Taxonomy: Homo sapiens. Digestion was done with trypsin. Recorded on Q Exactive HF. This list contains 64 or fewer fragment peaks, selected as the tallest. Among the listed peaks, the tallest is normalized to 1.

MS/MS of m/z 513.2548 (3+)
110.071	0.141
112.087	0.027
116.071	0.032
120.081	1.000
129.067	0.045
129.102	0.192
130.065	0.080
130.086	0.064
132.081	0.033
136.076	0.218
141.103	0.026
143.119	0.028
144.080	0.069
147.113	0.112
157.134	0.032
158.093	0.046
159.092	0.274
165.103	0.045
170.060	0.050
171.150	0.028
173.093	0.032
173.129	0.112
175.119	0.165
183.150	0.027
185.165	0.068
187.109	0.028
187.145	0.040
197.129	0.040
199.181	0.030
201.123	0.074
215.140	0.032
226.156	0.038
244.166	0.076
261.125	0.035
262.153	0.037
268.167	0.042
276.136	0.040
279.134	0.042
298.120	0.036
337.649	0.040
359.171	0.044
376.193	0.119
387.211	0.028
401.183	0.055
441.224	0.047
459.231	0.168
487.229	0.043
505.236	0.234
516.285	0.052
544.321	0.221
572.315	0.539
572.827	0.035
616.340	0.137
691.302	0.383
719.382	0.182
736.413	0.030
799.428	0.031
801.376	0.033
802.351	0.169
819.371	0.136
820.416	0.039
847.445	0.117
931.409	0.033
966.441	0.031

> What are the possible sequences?
RQSSLFQWENSR [confident, 99%]

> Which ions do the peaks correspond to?
y1 = 175.119, y2 = 262.153, y3 = 376.193, y4 = 505.236, y6 = 819.371, y7 = 966.441, b4 = 459.231, b5 = 572.315, b6 = 719.382, b7 = 847.445, y1-NH3 = 158.093, y3-NH3 = 359.171, y4-H2O = 487.229, y5-NH3++ = 337.649, y6-NH3 = 802.351, y6-H2O++ = 401.183, b4-H2O = 441.224, a5 = 544.321, internal-SL-CO = 173.129, internal-SL = 201.123, internal-FQ = 276.136, imm. R-NH3 = 112.087, imm. F = 120.081, imm. W = 159.092

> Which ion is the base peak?
The ion imm. F accounts for m/z 120.081: the immonium ion of phenylalanine.

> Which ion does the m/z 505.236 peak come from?
Peak m/z 505.236 -> y4: the last 4 residues (ENSR), charge 1+.